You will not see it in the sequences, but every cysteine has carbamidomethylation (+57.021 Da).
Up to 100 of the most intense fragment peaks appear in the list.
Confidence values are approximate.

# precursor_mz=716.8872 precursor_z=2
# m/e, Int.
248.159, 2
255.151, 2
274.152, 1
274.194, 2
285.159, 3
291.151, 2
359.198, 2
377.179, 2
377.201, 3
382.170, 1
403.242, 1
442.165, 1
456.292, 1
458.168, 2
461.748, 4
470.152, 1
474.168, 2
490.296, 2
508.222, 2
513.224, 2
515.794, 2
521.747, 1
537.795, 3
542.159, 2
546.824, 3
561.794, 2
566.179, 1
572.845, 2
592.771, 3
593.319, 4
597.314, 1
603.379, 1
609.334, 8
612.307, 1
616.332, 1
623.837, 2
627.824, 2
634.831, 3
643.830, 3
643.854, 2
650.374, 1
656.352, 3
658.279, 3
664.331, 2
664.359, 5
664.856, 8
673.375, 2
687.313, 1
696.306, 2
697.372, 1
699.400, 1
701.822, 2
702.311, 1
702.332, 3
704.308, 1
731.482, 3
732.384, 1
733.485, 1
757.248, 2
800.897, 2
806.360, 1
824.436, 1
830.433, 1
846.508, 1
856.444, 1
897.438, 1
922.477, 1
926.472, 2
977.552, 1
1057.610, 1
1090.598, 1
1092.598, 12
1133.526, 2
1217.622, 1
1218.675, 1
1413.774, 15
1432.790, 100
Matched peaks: 248.159: y2, 377.201: y3, 490.296: y4, 603.379: y5, 731.482: y6, 846.508: y7, 1217.622: y11, 609.334: y11++, 673.375: y12++, 702.311: b7, 593.319: b11++, 643.830: b12++, 359.198: y3-H2O, 664.359: y12-H2O++, 664.856: y12-NH3++, 255.151: b3-H2O, 926.472: b9-NH3, 634.831: b12-H2O++
Candidate: SKGANEDKLIETK
Match confidence: very high
Modified residues: none | Elemental formula: C60H105N17O23 | Theoretical neutral mass: 1431.7569 Da | Precursor error: +2.0 ppm | Cleavages seen: 9 of 12 | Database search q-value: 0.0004 | Neutral mass: 1431.760 Da

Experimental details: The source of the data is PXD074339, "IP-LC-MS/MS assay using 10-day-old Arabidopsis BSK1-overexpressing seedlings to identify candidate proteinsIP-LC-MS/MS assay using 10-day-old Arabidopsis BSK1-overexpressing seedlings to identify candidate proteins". Sampled organism(s): Arabidopsis thaliana. Recorded for this sample: material: seedlings; time: 10 days; extract: anti-GFP immunoprecipitation. The protein sample was treated with trypsin for digestion. Measured on timsTOF Pro (CID).